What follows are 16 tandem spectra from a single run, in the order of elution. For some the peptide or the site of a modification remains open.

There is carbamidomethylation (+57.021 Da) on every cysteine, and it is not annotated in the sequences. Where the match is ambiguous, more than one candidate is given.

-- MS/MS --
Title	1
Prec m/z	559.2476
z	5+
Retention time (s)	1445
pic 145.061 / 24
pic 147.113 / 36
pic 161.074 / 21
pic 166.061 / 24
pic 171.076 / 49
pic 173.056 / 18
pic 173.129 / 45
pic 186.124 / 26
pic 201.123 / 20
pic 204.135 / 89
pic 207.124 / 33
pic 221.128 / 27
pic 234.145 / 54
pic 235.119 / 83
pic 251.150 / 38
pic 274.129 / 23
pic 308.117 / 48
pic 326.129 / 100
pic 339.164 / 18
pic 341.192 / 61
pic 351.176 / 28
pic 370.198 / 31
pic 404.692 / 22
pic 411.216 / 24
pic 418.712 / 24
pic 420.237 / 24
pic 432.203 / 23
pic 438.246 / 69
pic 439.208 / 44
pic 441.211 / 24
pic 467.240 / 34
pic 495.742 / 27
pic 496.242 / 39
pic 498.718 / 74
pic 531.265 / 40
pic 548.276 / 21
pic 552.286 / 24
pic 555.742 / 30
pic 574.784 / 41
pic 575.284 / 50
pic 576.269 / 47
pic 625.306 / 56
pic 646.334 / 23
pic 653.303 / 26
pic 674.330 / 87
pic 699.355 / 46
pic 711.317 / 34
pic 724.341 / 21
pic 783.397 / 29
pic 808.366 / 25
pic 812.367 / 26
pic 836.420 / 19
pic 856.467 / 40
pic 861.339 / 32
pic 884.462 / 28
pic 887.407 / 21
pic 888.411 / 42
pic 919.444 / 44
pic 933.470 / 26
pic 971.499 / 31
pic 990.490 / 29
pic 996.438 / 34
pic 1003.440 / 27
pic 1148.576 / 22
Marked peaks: {"y1 +K": 147.11, "y2 +G": 204.14, "y3 +H": 341.19, "y4 +P": 438.25, "y5 +N": 552.29, "y6 +F": 699.36, "y7 +H": 836.42, "y7^2+": 418.71, "y8 +P": 933.47, "y8^2+": 467.24, "y9 +G": 990.49, "y9^2+": 495.74, "y10^2+ +A": 531.27, "y11 +S": 1148.58, "y11^2+": 574.78, "y12^2+ +T": 625.31, "b3 +GMH": 326.13, "b4 +I": 439.21, "b5 +H": 576.27, "b6^2+ +T": 339.16, "b8^2+ +FG": 441.21, "b9 +D": 996.44, "b9^2+": 498.72, "b10^2+ +N": 555.74, "y2-H2O": 186.12, "y4-H2O": 420.24, "b3-H2O": 308.12, "b8-H2O^2+": 432.20, "a2": 161.07, "a4": 411.22, "a5": 548.28, "internal GD-CO": 145.06, "internal GD": 173.06, "internal PH-CO": 207.12, "internal PH": 235.12, "internal HI": 251.15, "y11^2+ iso1": 575.28}
Best hit: GMHIHTFGDNTN(deam)GCTSAGPHFNPHGK
P(correct): 85%
Calculated monoisotopic mass: 2791.1980 Da; Mass error: +1.3 ppm; Neutral mass: 2791.202 Da

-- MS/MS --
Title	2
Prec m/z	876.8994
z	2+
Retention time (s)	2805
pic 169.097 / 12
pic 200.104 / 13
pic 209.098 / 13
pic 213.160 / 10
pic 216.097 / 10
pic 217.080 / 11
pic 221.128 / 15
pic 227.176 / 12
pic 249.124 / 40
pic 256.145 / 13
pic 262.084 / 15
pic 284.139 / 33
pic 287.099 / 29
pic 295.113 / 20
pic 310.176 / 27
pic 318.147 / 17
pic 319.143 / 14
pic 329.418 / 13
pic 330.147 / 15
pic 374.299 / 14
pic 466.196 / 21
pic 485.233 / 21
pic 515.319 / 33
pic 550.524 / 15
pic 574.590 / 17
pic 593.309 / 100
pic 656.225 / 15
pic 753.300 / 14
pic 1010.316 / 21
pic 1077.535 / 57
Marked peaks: {"y2 +YK": 310.18, "y4 +PW": 593.31, "y9": 1077.54, "b3 +GDN": 287.10, "internal PTTNA": 485.23}
Best hit: GDNM(ox)LEPTTNAPWYK
P(correct): 75%
Neutral mass: 1751.784 Da

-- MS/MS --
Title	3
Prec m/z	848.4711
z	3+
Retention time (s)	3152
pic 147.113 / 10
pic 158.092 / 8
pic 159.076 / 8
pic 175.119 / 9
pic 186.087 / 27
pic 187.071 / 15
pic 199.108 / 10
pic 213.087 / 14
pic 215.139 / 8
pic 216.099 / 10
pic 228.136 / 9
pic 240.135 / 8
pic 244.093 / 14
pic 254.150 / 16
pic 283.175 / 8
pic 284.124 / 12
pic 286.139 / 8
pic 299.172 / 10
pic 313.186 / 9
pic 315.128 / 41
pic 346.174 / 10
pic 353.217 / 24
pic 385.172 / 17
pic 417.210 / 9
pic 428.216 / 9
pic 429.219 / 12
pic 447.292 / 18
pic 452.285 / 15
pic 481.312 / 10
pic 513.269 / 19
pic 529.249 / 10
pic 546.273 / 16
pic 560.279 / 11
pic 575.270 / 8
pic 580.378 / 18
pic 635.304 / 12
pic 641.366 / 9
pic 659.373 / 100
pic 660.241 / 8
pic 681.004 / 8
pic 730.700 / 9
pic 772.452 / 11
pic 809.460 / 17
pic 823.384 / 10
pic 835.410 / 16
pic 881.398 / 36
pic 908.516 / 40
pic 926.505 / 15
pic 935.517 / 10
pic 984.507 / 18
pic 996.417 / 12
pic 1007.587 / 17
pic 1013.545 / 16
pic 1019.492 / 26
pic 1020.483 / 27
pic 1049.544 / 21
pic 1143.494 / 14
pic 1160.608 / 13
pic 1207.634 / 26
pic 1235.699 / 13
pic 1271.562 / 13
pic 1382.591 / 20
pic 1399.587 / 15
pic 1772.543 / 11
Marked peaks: {"y1 +K": 147.11, "y4 +ATK": 447.29, "y6 +PD": 659.37, "y7 +I": 772.45, "y8 +Y": 935.52, "y11 +GTN": 1207.63, "b2 +GE": 187.07, "b3 +Q": 315.13, "b4 +L": 428.22, "b8": 809.46, "b9 +V": 908.52, "b10 +V": 1007.59, "b12 +ID": 1235.70, "y6-H2O": 641.37, "a2": 159.08, "internal PGV": 254.15, "internal KPG": 283.18, "internal PDA": 284.12, "internal PGVV": 353.22, "internal PDAT": 385.17, "internal PGVVV": 452.29, "internal PDATK": 513.27}
Best hit: GEQLKPGVVVIDVGTNYIPDATKK with an M+2 precursor
P(correct): 99%
Calculated monoisotopic mass: 2540.3850 Da; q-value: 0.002; Neutral mass: 2542.391 Da (M+2 peak)

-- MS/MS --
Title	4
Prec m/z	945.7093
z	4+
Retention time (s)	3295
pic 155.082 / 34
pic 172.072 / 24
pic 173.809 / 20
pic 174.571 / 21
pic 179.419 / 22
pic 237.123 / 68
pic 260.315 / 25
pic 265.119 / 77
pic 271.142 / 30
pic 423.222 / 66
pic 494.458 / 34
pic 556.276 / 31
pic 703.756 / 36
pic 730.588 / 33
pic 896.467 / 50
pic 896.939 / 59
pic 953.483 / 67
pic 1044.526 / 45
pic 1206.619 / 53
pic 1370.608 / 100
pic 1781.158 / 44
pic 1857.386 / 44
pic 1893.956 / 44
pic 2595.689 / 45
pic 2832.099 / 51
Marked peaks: {"y7": 896.47, "y8 +G": 953.48, "y11 +PGV": 1206.62, "b2 +TY": 265.12, "y18-H2O": 1893.96, "a2": 237.12}
Best hit: TYILQNEHGQIDETHSVSAGLDYPGVGPELSHWK with an M+2 precursor
P(correct): 55%
Neutral mass: 3778.808 Da (M+2 peak)

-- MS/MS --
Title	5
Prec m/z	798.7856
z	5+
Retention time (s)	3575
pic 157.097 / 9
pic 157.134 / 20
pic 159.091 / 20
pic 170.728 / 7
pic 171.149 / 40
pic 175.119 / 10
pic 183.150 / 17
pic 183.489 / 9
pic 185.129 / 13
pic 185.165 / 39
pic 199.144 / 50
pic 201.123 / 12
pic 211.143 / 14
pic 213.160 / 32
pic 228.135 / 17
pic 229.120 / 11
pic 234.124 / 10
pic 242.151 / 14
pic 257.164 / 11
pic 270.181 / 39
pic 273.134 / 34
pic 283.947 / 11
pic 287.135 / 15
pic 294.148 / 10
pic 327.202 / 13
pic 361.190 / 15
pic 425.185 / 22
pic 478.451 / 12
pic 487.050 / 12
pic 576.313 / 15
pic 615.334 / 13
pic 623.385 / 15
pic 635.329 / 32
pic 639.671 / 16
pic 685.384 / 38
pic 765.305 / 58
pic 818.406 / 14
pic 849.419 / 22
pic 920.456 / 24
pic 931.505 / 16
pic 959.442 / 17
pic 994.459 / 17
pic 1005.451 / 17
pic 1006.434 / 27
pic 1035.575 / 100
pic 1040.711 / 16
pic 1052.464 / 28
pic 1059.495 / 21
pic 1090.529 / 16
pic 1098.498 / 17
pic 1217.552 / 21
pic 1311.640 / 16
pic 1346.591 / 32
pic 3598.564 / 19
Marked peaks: {"y2 +M(ox)K": 294.15, "y3 +M": 425.19, "y5 +PI": 635.33, "y24^3+": 959.44, "b2 +IV": 213.16, "b3 +N": 327.20, "b11": 1311.64, "b14^2+ +TRE": 849.42, "y3-CH4SO": 361.19, "a2": 185.17, "imm. W": 159.09}
Best hit: IVNWLDENQQATREEYEEHQKELEGVANPIMM(ox)K with an M+2 precursor
P(correct): 75%
Other candidates: IVNWLDENQQATREEYEEHQKELEGVAN(deam)PIMM(ox)K with an M+1 precursor (confidence 10%)
Neutral mass: 3988.892 Da (M+2 peak)

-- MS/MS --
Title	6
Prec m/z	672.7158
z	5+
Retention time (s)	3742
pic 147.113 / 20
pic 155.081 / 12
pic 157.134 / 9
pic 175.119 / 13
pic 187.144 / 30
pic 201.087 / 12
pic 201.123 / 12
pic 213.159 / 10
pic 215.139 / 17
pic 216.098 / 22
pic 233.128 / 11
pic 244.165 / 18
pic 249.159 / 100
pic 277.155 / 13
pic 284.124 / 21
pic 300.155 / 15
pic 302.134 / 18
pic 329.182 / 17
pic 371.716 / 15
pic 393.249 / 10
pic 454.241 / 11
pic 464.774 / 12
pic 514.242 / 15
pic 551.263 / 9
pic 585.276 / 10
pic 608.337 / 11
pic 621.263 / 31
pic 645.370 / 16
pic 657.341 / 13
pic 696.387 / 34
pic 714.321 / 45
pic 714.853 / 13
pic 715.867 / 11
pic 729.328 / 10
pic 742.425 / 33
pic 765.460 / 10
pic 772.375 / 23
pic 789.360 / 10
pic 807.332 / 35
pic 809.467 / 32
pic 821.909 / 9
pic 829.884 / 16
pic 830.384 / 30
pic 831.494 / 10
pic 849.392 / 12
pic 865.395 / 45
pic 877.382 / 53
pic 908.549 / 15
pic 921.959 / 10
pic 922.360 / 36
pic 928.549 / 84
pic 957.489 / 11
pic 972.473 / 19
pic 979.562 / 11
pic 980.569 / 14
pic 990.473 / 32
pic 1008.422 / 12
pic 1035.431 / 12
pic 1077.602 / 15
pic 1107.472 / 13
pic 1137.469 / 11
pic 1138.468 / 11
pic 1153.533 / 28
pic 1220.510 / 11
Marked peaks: {"y1 +K": 147.11, "y3 +FV": 393.25, "y5 +SQ": 608.34, "y10^2+": 657.34, "y11^2+ +D": 714.85, "y12^2+ +D": 772.38, "y13^2+ +D": 829.88, "y14^2+ +A": 865.40, "y15^2+ +L": 921.96, "y16^2+ +T": 972.47, "b2 +YI": 277.16, "b9": 990.47, "b10 +Y": 1153.53, "b21-H2O^2+": 1220.51, "a2": 249.16, "internal VAE": 300.16, "y13^2+ iso1": 830.38}
Best hit: YIYGGHVAEYMETLADDDEERYKSQFVK with an M+3 precursor
P(correct): 90%
Calculated monoisotopic mass: 3355.5343 Da; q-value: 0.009; Neutral mass: 3358.543 Da (M+3 peak)

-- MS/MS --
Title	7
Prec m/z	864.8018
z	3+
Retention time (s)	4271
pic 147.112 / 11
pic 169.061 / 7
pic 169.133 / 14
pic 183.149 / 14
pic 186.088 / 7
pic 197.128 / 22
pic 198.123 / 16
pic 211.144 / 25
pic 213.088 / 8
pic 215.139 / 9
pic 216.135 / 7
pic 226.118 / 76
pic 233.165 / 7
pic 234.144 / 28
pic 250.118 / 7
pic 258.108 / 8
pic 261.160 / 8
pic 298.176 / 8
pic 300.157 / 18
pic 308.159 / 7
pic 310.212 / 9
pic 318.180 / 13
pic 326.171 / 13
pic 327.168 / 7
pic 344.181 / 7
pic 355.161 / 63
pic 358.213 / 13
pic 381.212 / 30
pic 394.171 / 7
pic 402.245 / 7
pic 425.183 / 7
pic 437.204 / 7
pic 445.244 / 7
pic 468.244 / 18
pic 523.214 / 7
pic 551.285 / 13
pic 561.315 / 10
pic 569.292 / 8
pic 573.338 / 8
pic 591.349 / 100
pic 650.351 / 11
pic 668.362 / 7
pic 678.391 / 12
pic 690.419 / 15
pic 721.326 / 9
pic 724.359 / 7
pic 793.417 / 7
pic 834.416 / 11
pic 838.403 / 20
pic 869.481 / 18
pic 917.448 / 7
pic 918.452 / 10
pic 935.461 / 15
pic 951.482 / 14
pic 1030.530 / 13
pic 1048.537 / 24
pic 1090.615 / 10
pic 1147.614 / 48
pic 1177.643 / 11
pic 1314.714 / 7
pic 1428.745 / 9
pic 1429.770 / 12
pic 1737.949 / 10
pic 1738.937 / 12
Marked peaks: {"y1 +K": 147.11, "y2 +S": 234.14, "y3 +F": 381.21, "y5 +PL": 591.35, "y6 +V": 690.42, "y10": 1090.62, "y11 +S": 1177.64, "y12 +H": 1314.71, "y14 +GG": 1428.75, "y17 +PVI": 1737.95, "y17^2+": 869.48, "b2 +AN": 186.09, "y2-H2O": 216.14, "y5-H2O": 573.34, "b2-NH3": 169.06, "b4-NH3": 394.17, "b5-NH3": 523.21, "internal TVP": 298.18, "internal PVI": 310.21, "internal ELT-H2O": 326.17, "internal ELT": 344.18, "internal PQE": 355.16, "internal PLF": 358.21, "internal PLFS": 445.24, "internal PQEL": 468.24, "internal PVIGGH": 561.32, "internal PQELT": 569.29, "internal PQELTV": 668.36, "y17 iso1": 1738.94}
Best hit: ANPQELTVPVIGGHSGETIVPLFSK with an M+2 precursor
P(correct): 90%
Calculated monoisotopic mass: 2589.3803 Da; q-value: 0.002; Neutral mass: 2591.384 Da (M+2 peak)

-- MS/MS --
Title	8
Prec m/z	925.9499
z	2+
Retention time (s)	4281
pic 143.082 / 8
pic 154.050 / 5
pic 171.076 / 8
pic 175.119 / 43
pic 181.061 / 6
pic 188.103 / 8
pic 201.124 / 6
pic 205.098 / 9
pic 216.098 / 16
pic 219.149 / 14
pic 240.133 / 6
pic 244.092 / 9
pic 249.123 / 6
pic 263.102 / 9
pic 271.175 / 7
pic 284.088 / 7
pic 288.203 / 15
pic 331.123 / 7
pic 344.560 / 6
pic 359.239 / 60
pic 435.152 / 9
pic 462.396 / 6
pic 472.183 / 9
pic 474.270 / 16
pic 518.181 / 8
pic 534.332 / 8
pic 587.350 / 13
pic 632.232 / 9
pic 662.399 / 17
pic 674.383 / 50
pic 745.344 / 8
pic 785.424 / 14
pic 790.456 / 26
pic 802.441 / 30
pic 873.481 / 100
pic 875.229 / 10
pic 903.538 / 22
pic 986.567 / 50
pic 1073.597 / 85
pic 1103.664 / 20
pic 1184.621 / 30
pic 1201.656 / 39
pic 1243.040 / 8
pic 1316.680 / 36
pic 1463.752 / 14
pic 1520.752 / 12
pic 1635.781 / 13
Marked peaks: {"y1 +R": 175.12, "y2 +I": 288.20, "y3 +A": 359.24, "y4 +D": 474.27, "y5 +L": 587.35, "y6 +S": 674.38, "y7 +Q": 802.44, "y8 +A": 873.48, "y9 +L": 986.57, "y10 +S": 1073.60, "y11 +Q": 1201.66, "y12 +D": 1316.68, "y13 +F": 1463.75, "y14 +G": 1520.75, "y15 +N(deam)": 1635.78, "b2 +NT": 216.10, "b3 +N(deam)": 331.12, "y2-NH3": 271.18, "y7-NH3": 785.42, "y11-NH3": 1184.62, "b5-NH3": 518.18, "b6-H2O": 632.23, "a2": 188.10, "internal SL": 201.12, "internal GF": 205.10, "internal DQ": 244.09, "internal FD": 263.10, "internal N(deam)GFD": 435.15}
Best hit: NTN(deam)GFDQSLAQSLDAIR
P(correct): 90%
Calculated monoisotopic mass: 1849.8806 Da; Mass error: +2.5 ppm; Neutral mass: 1849.885 Da

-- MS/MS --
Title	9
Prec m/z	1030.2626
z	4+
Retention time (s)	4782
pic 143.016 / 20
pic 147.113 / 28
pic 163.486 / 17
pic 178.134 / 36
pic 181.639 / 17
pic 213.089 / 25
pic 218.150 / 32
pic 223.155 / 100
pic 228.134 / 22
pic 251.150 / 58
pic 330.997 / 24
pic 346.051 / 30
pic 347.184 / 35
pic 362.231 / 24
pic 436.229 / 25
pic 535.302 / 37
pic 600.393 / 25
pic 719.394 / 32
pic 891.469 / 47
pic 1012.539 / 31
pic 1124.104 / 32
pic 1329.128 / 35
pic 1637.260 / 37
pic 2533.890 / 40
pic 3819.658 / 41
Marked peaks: {"y1 +K": 147.11, "y2 +A": 218.15, "b2 +HI": 251.15, "b4 +NA": 436.23, "b5 +V": 535.30, "b9": 891.47, "b29^2+": 1637.26, "b3-H2O": 347.18, "a2": 223.16, "internal DP": 213.09, "internal IN": 228.13}
Best hit: HINAVLAGDPDIGNRLPFPTDTFEMFDECKDGLVLAK with an M+2 precursor
P(correct): 60%
Neutral mass: 4117.021 Da (M+2 peak)

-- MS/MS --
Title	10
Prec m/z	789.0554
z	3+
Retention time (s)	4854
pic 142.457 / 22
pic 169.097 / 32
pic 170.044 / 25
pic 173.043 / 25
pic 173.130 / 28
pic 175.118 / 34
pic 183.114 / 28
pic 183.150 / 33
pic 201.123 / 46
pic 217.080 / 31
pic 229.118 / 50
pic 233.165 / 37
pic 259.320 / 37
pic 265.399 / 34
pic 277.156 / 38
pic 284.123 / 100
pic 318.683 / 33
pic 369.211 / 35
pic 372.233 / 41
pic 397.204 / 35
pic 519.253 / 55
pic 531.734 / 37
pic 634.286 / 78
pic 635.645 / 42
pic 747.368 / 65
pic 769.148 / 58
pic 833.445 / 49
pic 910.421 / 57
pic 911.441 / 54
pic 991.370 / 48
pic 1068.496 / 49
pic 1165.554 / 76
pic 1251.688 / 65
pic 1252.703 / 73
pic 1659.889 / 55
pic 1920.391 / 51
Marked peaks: {"y1 +R": 175.12, "y4 +SEQ": 519.25, "y5 +D": 634.29, "y6 +L": 747.37, "y7 +Y": 910.42, "y9 +SA": 1068.50, "y10 +P": 1165.55, "internal PAD": 284.12}
Best hit: GLPADIYLIDEPSAYLDSEQR
P(correct): 90%
Calculated monoisotopic mass: 2364.1485 Da; Mass error: -1.8 ppm; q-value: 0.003; Neutral mass: 2364.144 Da

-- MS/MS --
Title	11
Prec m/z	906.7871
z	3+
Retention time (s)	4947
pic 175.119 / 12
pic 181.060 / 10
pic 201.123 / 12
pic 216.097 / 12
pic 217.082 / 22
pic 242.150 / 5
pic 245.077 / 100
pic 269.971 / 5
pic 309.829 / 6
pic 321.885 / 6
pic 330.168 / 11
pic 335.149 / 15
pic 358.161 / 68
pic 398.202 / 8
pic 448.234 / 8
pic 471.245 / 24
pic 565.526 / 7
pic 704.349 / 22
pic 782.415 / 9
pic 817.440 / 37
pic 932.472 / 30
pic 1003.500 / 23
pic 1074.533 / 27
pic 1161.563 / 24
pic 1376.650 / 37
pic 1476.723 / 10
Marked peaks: {"y1 +R": 175.12, "y2 +C": 335.15, "y3 +I": 448.23, "y5 +QQ": 704.35, "y6 +I": 817.44, "y7 +D": 932.47, "y8 +A": 1003.50, "y9 +A": 1074.53, "y10 +S": 1161.56, "y12 +SQ": 1376.65, "b2 +DE": 245.08, "b3 +L": 358.16, "b4 +I": 471.25, "a2": 217.08, "a3": 330.17, "internal LS": 201.12, "internal SQ": 216.10, "internal IQ": 242.15}
Best hit: DELILSGNSLEAVSQSAADIQQICR with an M+1 precursor
P(correct): 99%
Calculated monoisotopic mass: 2716.3338 Da; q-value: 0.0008; Neutral mass: 2717.339 Da (M+1 peak)

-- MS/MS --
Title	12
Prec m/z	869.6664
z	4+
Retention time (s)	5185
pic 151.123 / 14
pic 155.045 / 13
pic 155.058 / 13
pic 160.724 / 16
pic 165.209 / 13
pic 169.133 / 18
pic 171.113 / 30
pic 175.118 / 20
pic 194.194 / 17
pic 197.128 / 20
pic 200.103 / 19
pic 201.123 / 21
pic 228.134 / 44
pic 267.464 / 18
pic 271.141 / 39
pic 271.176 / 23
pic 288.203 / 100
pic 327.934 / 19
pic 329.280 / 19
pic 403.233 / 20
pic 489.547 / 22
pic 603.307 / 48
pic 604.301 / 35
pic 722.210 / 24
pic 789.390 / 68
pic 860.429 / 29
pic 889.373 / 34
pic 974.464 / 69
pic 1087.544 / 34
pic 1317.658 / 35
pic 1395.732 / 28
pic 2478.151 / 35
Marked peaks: {"y1 +R": 175.12, "y2 +L": 288.20, "y3 +D": 403.23, "y5 +AE": 603.31, "y6 +W": 789.39, "y7 +A": 860.43, "y8 +N": 974.46, "y9 +L": 1087.54, "b2 +VA": 171.11, "b3 +G": 228.13, "y2-NH3": 271.18, "internal AGA": 200.10, "internal AGAA": 271.14}
Best hit: VAGAALDVYPHEPAANGDYFVNDLNAWAEDLR with an M+2 precursor
P(correct): 85%
Other candidates: VAGAALDVYPHEPAAN(deam)GDYFVNDLNAWAEDLR with an M+1 precursor (confidence 5%)
Calculated monoisotopic mass: 3472.6324 Da; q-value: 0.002; Neutral mass: 3474.636 Da (M+2 peak)

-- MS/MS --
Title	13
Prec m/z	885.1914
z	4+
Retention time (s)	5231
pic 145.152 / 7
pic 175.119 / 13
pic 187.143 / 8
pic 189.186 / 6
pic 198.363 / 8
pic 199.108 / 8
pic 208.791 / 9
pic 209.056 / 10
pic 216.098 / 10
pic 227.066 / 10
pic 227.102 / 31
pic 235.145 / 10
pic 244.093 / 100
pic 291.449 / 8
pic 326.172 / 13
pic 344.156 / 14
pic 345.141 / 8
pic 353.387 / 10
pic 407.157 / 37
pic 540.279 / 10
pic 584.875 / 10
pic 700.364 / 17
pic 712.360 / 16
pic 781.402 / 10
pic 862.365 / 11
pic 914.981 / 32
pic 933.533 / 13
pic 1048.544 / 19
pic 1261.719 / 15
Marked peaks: {"y3^2+ +LLK": 187.14, "y8": 933.53, "y9 +D": 1048.54, "b2 +DQ": 244.09, "b3 +Y": 407.16, "b2-NH3": 227.07, "a2": 216.10, "internal PE-CO": 199.11, "internal PE": 227.10, "internal VPE": 326.17, "internal TQD": 345.14}
Best hit: DQYVPEVSALDFTQDPDGGQLLVDSETKDLLK with an M+2 precursor
P(correct): 55%
Other candidates: DQYVPEVSALDFTQDPDGGQ(deam)LLVDSETKDLLK with an M+1 precursor (confidence 5%)
Neutral mass: 3536.736 Da (M+2 peak)

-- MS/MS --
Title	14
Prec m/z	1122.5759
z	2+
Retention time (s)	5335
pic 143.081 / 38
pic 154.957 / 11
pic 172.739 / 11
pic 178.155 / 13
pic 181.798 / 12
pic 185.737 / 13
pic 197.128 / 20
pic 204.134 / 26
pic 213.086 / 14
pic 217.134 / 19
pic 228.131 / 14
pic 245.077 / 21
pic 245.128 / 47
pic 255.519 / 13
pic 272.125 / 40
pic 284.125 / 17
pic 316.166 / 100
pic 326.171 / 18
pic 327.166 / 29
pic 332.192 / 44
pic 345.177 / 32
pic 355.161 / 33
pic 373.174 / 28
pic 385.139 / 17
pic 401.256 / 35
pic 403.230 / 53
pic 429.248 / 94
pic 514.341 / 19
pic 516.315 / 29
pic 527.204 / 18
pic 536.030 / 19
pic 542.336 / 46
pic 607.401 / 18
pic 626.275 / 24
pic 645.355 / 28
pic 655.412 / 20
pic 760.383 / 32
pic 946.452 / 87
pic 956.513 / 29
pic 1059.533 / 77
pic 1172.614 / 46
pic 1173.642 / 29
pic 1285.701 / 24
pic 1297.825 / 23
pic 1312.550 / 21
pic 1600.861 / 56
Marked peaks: {"y2 +GK": 204.13, "y3 +Q": 332.19, "y4 +A": 403.23, "y5 +L": 516.32, "y6 +E": 645.36, "y7 +D": 760.38, "y9 +GE": 946.45, "y10 +L": 1059.53, "y11 +I": 1172.61, "y12 +L": 1285.70, "y15 +PFA": 1600.86, "b2 +AA": 143.08, "b3 +E": 272.13, "b4 +T": 373.17, "b4-H2O": 355.16, "b6-H2O": 527.20, "b7-H2O": 626.28, "a4": 345.18, "internal VP": 197.13, "internal PF-CO": 217.13, "internal ED": 245.08, "internal PF": 245.13, "internal PFA": 316.17, "internal PFAL": 429.25, "internal PFALI": 542.34}
Best hit: AAETN(deam)GVPFALILGEDELAQGK
P(correct): 90%
Calculated monoisotopic mass: 2243.1321 Da; Mass error: +2.3 ppm; Neutral mass: 2243.137 Da

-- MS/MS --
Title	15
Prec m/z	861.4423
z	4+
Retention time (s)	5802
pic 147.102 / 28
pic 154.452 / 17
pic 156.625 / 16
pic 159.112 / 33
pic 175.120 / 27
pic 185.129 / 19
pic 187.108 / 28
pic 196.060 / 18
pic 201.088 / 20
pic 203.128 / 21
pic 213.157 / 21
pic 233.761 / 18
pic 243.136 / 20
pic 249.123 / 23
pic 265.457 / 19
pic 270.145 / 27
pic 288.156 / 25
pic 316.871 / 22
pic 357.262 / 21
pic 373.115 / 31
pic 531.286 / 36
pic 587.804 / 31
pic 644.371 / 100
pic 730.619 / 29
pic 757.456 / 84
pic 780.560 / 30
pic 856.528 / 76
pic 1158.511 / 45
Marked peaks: {"y1 +R": 175.12, "y4 +ENL": 531.29, "y5 +L": 644.37, "y6 +L": 757.46, "y7 +V": 856.53, "b2 +SV": 187.11, "b3 +T": 288.16, "b3-H2O": 270.15, "a2": 159.11, "internal EI": 243.14, "internal TF": 249.12, "internal PDC": 373.12}
Best hit: SVTFAPDCVGPEVEEIVNKADNGGVVLLENLR with an M+2 precursor
P(correct): 55%
Neutral mass: 3441.740 Da (M+2 peak)

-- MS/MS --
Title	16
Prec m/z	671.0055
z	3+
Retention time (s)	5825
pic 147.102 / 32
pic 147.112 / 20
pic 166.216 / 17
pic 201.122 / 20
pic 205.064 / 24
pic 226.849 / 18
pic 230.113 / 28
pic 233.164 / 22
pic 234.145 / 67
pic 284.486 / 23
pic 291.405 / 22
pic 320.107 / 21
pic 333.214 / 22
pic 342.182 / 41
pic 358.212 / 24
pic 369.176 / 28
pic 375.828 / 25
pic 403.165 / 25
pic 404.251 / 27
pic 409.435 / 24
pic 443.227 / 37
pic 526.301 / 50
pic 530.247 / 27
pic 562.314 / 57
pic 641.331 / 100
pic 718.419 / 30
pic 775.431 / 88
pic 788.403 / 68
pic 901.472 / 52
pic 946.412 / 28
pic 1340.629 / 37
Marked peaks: {"y1 +K": 147.11, "y2 +S": 234.15, "y3 +V": 333.21, "y4 +A": 404.25, "y6 +SA": 562.31, "y8 +GV": 718.42, "y9 +G": 775.43, "b5": 530.25, "internal SAA": 230.11, "internal PPF": 342.18, "internal PFL": 358.21, "internal PPFLA": 526.30, "internal PPFLAD": 641.33}
Best hit: GMPPFLADFLM(ox)GGVSAAVSK
P(correct): 55%
Other candidates: GM(ox)PPFLADFLMGGVSAAVSK (confidence 30%)
Neutral mass: 2009.995 Da

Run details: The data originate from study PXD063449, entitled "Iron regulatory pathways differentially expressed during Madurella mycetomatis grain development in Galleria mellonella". Sample: Madurella mycetomatis. Recorded for this sample: strain: MM55; material: mycelia; treatment: iron limitation; time: 7 days; medium: iron-deplete yeast nitrogen base with glucose and glutamine, pH 6.5; extract: SDS lysate, FASP tryptic digest. Proteolytic enzyme: trypsin. These are HCD spectra acquired on Q Exactive.